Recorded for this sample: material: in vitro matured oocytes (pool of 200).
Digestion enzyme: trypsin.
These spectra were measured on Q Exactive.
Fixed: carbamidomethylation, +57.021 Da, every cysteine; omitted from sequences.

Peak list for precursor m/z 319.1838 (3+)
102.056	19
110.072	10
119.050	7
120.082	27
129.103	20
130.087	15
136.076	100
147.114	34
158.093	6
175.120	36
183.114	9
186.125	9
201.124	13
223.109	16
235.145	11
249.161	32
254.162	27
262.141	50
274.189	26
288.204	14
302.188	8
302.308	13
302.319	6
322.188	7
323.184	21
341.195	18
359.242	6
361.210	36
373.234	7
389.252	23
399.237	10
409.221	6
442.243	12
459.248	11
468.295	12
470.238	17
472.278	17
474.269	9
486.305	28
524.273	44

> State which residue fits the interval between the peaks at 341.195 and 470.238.
Peak-to-peak difference 129.043; matches glutamate (E), residue mass 129.043.

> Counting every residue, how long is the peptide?
The peptide is 8 residues long.

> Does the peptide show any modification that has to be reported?
No modification to report.

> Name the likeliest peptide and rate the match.
1) RPSEPTLR | 0.99

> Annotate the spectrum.
imm(E) (102.06) | y1-NH3+ (158.09) | y1+ (175.12) | y3-H2O++ (186.13) | y4-NH3++ (235.15) | b2+ (254.16) | y2+ (288.20) | b3-H2O+ (323.18) | b3+ (341.20) | y3+ (389.25) | a4+ (442.24) | y4-H2O+ (468.30) | b4+ (470.24) | y4+ (486.31)

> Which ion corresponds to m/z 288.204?
m/z 288.204: y2+, the last 2 residues (LR), charge 1+.